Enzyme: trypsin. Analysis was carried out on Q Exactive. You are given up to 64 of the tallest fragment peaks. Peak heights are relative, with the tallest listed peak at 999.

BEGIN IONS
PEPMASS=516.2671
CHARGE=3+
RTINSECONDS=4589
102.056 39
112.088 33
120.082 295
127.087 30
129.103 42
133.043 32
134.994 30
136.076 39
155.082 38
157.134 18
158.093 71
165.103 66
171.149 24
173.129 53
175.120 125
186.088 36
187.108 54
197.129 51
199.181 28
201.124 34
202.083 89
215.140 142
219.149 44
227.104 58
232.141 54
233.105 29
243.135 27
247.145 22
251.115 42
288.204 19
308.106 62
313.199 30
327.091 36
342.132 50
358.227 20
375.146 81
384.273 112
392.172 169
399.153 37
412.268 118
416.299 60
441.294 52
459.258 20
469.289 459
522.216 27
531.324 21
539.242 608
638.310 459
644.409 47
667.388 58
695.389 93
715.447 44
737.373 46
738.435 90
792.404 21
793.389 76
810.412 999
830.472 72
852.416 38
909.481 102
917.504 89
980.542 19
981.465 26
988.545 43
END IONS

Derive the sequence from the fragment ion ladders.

Precursor m/z = 516.2671, charge = 3+, neutral mass = 1545.779 Da.

Here is the y series, read from the C-terminus and starting from water plus a proton (19.018):
y1 175.120: +156.102 = R
y2 232.141: +57.021 = G
y3 392.172: +160.031 = C(+57.02)
y4 539.242: +147.070 = F
y5 638.310: +99.068 = V
y6 737.373: +99.063 = V
Intact peptide (MH+) less the final y ion: 809.41 = residues left unassigned

b ions read from the N-terminal end; the starting point is a proton (1.007):
b? 313.199: +312.192 = a gap consistent with R + R
b? 412.268: +99.069 = V
b? 469.289: +57.021 = G
b? 695.389: +226.100 = perhaps E + P (order unknown)
b? 810.412: +115.023 = D
b? 909.481: +99.069 = V

Sequence with mass gaps: {312.192}VG{226.100}DVVFC(cam)GR.

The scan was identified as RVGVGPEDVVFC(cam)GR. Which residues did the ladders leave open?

The gap of 312.192 is RVG, calculated 312.191.
The gap of 226.100 is PE, calculated 226.095.
Total: 1545.772 Da calculated, 1545.779 Da from the precursor.

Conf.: confident
Fragment annotation:
b8 810.412
y4 539.242
y5 638.310
b5 469.289
imm F 120.082
y3 392.172
y1 175.120
b4 412.268
a4 384.273
b9 909.481
b7 695.389
y3-NH3 375.146
b8-NH3 793.389
y1-NH3 158.093
internal-FC(cam) 308.106
a7 667.388
internal-PE 227.104
y2 232.141
a5 441.294
internal-PED 342.132
y6 737.373
internal-VF-CO 219.149
imm E 102.056
internal-GP 155.082
internal-GPED 399.153
imm R-NH3 112.088
imm C(cam) 133.043
internal-GP-CO 127.087
b3 313.199
y4-NH3 522.216
internal-VF 247.145
b8-H2O 792.404